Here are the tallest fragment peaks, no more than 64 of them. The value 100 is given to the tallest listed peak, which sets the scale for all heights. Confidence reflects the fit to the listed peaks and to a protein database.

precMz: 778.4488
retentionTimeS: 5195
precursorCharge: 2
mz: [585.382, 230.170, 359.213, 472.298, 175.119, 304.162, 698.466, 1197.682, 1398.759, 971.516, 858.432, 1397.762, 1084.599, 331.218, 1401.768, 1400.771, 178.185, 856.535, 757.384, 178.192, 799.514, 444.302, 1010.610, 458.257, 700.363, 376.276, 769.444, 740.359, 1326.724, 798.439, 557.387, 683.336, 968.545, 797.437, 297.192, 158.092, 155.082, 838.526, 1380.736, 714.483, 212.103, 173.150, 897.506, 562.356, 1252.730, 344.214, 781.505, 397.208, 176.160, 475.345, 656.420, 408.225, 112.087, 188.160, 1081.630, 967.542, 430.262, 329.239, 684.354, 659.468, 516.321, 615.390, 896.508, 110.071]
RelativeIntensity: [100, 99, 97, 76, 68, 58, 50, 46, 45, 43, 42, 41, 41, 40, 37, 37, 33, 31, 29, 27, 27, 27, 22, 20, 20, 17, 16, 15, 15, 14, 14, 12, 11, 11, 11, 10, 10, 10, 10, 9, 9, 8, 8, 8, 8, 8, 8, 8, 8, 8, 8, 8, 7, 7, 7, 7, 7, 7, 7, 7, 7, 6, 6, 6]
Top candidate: (tmt)-ELLLTGPGLEER
Conf.: 0.99
PTMs: a TMT 6/10/11-plex tag on the N-terminus
Molecular formula: C66[13C]4H119N16[15N]O22
Monoisotopic mass: 1554.8820 Da
Error: +0.7 ppm
Intensity explained: 69%
Bond coverage: 9 of 11
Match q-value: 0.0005
Protein match: Leucine-rich repeat-containing protein 47 (LRRC47, Q8N1G4)
Protein positions: 23-34
Fragment matches:
  175.119 y1
  304.162 y2
  700.363 y6
  757.384 y7
  858.432 y8
  971.516 y9
  1084.599 y10
  1197.682 y11
  359.213 b1
  472.298 b2
  585.382 b3
  698.466 b4
  799.514 b5
  856.535 b6
  1010.610 b8
  1252.730 b10
  158.092 y1-NH3
  683.336 y6-NH3
  740.359 y7-NH3
  781.505 b5-H2O
  838.526 b6-H2O
  331.218 a1
  444.302 a2
  557.387 a3
  769.444 precursor-H2O(2+)
  155.082 GP internal
  212.103 GPG internal
  397.208 PGLE internal
  112.087 Imm-R-NH3
  230.170 whole tag

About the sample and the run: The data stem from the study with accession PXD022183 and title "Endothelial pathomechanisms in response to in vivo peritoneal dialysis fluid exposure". The sample derives from Homo sapiens. Proteins were digested with trypsin. The peptide ions were fragmented by HCD; the mass spectrometer was Q Exactive.